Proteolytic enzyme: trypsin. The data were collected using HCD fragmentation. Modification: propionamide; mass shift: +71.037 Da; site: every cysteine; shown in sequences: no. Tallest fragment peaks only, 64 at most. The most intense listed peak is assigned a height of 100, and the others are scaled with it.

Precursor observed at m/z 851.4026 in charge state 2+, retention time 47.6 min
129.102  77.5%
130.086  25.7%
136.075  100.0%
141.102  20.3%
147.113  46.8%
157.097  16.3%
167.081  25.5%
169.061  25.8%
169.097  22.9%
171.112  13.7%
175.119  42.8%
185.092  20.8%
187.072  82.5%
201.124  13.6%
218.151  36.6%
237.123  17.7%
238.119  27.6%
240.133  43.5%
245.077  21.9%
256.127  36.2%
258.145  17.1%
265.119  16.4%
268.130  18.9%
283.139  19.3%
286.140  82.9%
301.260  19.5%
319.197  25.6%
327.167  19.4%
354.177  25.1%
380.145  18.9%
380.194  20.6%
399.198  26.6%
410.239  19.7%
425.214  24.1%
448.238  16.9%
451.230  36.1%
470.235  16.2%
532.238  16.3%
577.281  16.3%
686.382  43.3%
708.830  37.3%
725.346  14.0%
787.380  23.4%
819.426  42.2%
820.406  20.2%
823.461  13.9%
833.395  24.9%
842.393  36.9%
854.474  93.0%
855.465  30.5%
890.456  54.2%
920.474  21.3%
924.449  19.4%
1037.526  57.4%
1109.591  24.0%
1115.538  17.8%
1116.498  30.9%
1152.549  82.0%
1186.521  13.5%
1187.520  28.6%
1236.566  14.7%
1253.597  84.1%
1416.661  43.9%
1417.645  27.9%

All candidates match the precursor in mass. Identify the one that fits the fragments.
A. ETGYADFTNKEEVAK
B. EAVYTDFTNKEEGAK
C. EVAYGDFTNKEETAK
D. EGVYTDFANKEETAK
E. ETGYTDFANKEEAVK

D fits best. Matches (b and y ions) = 2 for A, 2 for B, 7 for C, 14 for D and 1 for E.

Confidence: 99%
Fragment matches: 129.102 y1-H2O; 130.086 y1-NH3; 136.075 Y immonium; 147.113 y1; 157.097 internal-GV; 169.061 b2-H2O; 187.072 b2; 201.124 y2-NH3; 218.151 y2; 237.123 internal-YT-CO; 258.145 a3; 265.119 internal-YT; 268.130 b3-H2O; 286.140 b3; 319.197 y3; 380.145 internal-YTD; 448.238 y4; 532.238 b5-H2O; 577.281 y5; 708.830 y12²⁺; 819.426 y7; 842.393 prec-H2O²⁺; 890.456 y8; 1037.526 y9; 1152.549 y10; 1253.597 y11; 1416.661 y12